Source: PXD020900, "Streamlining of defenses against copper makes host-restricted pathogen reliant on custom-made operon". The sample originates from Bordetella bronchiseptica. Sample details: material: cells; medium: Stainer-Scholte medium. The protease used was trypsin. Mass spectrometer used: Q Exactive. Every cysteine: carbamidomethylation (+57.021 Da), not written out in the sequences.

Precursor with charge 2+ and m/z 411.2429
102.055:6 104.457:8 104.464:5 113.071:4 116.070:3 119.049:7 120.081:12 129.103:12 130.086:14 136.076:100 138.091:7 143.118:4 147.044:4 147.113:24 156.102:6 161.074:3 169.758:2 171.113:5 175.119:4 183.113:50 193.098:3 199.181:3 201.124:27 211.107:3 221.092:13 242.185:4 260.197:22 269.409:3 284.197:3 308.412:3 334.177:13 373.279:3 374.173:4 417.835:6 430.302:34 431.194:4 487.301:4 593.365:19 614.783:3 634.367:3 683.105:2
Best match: EVYGLLK
Estimated confidence: secure
Elemental formula: C39H64N8O11 | Precursor error: +2.2 ppm | Matched intensity: 69% | Taxon: Bordetella bronchiseptica | Stretches of unproven order: E1-V2
Fragment assignments:
102.06,a1
129.10,y1-H2O
130.09,y1-NH3
136.08,Imm-Y
143.12,int GL-CO
147.11,y1
171.11,int GL
193.10,int YG-CO
201.12,a2
211.11,b2-H2O
221.09,int YG
242.19,y2-H2O
260.20,y2
284.20,int GLL
334.18,int YGL
373.28,y3
374.17,b3-H2O
430.30,y4
431.19,b4-H2O
593.37,y5